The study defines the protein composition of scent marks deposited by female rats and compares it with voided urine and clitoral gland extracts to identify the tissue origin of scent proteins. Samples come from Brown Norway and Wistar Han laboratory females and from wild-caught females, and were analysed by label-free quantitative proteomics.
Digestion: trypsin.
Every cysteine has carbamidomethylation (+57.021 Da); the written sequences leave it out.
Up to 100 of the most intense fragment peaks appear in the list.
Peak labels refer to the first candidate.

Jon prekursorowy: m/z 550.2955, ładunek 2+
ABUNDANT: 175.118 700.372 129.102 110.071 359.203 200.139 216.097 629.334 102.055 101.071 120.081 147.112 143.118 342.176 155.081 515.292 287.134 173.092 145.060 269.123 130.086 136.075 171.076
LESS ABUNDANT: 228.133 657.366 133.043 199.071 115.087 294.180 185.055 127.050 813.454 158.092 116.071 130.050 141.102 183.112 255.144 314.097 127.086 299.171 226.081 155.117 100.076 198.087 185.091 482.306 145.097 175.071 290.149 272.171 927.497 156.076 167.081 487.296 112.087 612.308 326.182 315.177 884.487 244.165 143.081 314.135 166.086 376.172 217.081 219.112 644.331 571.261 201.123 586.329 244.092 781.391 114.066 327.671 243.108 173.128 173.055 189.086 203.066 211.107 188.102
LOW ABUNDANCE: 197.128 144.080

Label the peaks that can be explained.
175.118 -> y1, 359.203 -> y3, 515.292 -> y5, 629.334 -> y6, 700.372 -> y7, 813.454 -> y8, 927.497 -> y9, 173.092 -> b2, 287.134 -> b3, 158.092 -> y1-17, 342.176 -> y3-17, 612.308 -> y6-17, 155.081 -> b2-18, 269.123 -> b3-18, 145.097 -> a2, 243.108 -> internal ANG, 299.171 -> internal NLA, 112.087 -> imm R-17

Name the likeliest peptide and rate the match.
ATNLANGVPSR
Match confidence: 99%
Other possibilities: nothing close

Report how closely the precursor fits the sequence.
Calculated m/z: 550.2964; error: -1.6 ppm.

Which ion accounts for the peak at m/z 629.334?
m/z 629.334, ion y6, the last 6 residues (NGVPSR), charge 1+.

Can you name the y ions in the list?
y1, y3, y5, y6, y7, y8 and y9.

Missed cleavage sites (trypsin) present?
Missed cleavages: none.